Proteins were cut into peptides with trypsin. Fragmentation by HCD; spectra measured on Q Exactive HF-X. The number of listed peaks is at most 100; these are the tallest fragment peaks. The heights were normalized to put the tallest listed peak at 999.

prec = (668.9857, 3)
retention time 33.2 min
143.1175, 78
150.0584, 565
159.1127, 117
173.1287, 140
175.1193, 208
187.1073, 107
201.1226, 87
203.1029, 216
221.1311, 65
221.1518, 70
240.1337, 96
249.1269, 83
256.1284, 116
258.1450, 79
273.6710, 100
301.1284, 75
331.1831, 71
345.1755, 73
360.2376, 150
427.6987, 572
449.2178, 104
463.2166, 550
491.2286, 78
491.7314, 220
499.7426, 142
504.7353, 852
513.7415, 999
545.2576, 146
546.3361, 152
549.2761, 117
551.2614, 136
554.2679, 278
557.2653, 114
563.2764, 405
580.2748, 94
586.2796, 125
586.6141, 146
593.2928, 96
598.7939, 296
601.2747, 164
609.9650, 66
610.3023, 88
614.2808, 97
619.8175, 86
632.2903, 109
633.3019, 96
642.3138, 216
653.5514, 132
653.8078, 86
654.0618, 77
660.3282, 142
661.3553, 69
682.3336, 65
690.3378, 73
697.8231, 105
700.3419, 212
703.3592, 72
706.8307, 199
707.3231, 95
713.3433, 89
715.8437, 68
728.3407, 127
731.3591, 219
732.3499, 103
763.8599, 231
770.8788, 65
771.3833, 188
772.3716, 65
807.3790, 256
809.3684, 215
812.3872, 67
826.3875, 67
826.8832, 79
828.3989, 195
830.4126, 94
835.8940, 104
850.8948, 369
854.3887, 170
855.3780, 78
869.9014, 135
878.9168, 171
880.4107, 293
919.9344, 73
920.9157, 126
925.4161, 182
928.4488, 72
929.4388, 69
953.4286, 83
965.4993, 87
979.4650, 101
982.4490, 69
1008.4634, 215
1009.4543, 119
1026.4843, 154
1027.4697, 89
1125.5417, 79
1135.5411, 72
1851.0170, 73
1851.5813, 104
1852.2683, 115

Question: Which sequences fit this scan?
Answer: HYRGPAGDATVASEKESVM (almost certain)

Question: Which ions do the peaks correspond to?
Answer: 150.0584 y1, 249.1269 y2, 593.2928 y5, 809.3684 y7, 880.4107 y8, 979.4650 y9, 697.8231 y14++, 301.1284 b2, 682.3336 b6, 854.3887 b8, 427.6987 b8++, 463.2166 b9++, 1026.4843 b10, 513.7415 b10++, 1125.5417 b11, 563.2764 b11++, 598.7939 b12++, 642.3138 b13++, 706.8307 b14++, 770.8788 b15++, 878.9168 b17++, 928.4488 b18++, 1008.4634 b10-H2O, 1009.4543 b10-NH3, 504.7353 b10-H2O++, 554.2679 b11-H2O++, 633.3019 b13-H2O++, 826.3875 b16-H2O++, 826.8832 b16-NH3++, 869.9014 b17-H2O++, 919.9344 b18-NH3++, 159.1127 int. SV-CO, 173.1287 int. TV-CO, 187.1073 int. SV, 201.1226 int. TV, 240.1337 int. EK-H2O, 258.1450 int. EK, 345.1755 int. SEK